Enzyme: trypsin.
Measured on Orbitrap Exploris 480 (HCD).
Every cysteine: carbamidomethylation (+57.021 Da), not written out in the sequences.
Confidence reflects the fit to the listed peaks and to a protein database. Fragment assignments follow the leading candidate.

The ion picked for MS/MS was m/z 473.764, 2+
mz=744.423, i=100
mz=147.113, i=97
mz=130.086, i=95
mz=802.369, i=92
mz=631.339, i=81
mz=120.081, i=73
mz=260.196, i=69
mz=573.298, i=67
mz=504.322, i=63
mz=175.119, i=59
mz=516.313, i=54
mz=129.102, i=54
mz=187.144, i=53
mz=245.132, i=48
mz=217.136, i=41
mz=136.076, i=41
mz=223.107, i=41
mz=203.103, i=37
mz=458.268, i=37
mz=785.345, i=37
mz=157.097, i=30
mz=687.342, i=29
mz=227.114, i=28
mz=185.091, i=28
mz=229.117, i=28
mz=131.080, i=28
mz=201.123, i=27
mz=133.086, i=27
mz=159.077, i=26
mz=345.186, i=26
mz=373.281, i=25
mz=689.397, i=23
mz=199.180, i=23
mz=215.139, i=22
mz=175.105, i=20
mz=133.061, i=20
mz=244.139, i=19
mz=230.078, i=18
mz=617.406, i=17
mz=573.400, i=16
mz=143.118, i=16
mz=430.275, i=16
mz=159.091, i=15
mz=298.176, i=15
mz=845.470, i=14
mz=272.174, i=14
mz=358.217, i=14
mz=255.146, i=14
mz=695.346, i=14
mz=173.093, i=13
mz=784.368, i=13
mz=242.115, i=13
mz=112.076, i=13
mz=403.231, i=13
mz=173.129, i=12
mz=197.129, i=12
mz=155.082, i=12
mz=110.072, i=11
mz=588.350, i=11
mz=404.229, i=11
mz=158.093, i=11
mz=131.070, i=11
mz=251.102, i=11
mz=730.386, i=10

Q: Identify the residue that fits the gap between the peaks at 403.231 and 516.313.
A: A residue mass of 113.084, that of leucine or isoleucine (L/I), matches the observed gap of 113.082.

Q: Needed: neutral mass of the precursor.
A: Subtract 1.00728 from the m/z and multiply the result by 2: 945.513 Da.

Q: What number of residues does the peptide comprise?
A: 8 residues.

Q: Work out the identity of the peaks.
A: 158.093: y1-17, 175.105: a2, 175.119: y1, 185.091: b2-18, 203.103: b2, 298.176: b3-18, 403.231: y3, 516.313: y4, 631.339: y5, 744.423: y6, 845.470: y7

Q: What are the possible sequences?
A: TTLDLLDR
P(correct): 99%

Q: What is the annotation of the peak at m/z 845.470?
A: You are looking at y7 at m/z 845.470, which corresponds to the last 7 residues (TLDLLDR), charge 1+.

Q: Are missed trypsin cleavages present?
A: Missed sites: 0.

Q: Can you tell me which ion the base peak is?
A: You are looking at y6 at m/z 744.423, which corresponds to the last 6 residues (LDLLDR), charge 1+.

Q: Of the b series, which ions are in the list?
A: b2.